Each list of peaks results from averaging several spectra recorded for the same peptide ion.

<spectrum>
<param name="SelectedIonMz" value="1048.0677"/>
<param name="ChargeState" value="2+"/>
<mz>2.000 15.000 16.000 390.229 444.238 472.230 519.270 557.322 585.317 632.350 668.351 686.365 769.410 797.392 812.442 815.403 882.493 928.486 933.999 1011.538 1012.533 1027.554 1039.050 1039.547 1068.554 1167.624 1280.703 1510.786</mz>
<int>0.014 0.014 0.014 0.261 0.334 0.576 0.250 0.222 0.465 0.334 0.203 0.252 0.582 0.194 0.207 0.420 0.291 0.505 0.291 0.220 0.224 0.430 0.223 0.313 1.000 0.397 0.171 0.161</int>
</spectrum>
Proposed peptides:
#1 VESGVITELVGELHLEGSVK (0.99)
Mods: none
Chemical formula: C92H155N23O32
Theoretical neutral mass: 2094.1208 Da
Cleavages seen: 13 of 19
Explained peaks: y4+ at 390.229, y5+ +E at 519.270, y6+ +L at 632.350, y7+ +H at 769.410, y8+ +L at 882.493, y9+ +E at 1011.538, y10+ +G at 1068.554, y11+ +V at 1167.624, y12+ +L at 1280.703, y14+ +TE at 1510.786, y15++ +I at 812.442, y18++ +SGV at 933.999, b5+ at 472.230, b6+ +I at 585.317, b7+ +T at 686.365, b8+ +E at 815.403, b9+ +L at 928.486, b10+ +V at 1027.554, b7-H2O+ at 668.351, b8-H2O+ at 797.392, a5+ at 444.238, a6+ at 557.322, parent-H2O++ at 1039.050, parent-NH3++ at 1039.547, y9+ M+1 at 1012.533

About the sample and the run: Organism: Zea mays. Fragmentation type: CID.